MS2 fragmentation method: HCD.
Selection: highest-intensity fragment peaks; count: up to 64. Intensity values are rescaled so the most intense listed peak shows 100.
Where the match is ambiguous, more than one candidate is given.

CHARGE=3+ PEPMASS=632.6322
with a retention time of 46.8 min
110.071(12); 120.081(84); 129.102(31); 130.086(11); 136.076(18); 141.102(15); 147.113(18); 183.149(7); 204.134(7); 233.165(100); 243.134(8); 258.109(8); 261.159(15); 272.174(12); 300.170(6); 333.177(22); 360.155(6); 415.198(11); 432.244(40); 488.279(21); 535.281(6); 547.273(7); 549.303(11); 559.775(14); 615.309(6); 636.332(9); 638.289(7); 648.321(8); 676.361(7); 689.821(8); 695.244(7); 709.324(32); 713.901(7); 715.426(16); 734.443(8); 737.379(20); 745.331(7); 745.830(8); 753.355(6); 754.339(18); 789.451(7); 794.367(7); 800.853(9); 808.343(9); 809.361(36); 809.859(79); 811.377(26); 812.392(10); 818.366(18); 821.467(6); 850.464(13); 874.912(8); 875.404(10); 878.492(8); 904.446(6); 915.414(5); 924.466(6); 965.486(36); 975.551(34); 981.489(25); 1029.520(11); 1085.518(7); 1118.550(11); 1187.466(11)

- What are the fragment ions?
  110.07	Imm-H
120.08	Imm-F
129.10	y1-18
130.09	y1-17
136.08	Imm-Y
147.11	y1
233.17	a2
258.11	internal QE
261.16	b2
333.18	y3
432.24	y4
547.27	y5
559.78	y10(2+)
648.32	y6
689.82	y12(2+)
745.33	y13-18(2+)
745.83	y13-17(2+)
754.34	y13(2+)
809.36	y14-18(2+)
809.86	y14-17(2+)
811.38	y7
818.37	y14(2+)
874.91	y15(2+)
875.40	b15(2+)
915.41	b7
924.47	y8
981.49	y9
1085.52	b9
1118.55	y10

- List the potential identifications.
  FIQEMEHGIYTDVGEK
Estimated confidence: 99%

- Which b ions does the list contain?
  b2, b7, b9 and b15.

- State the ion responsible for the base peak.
  The ion at m/z 233.165 is a2, corresponding to the first 2 residues (FI), charge 1+, minus CO.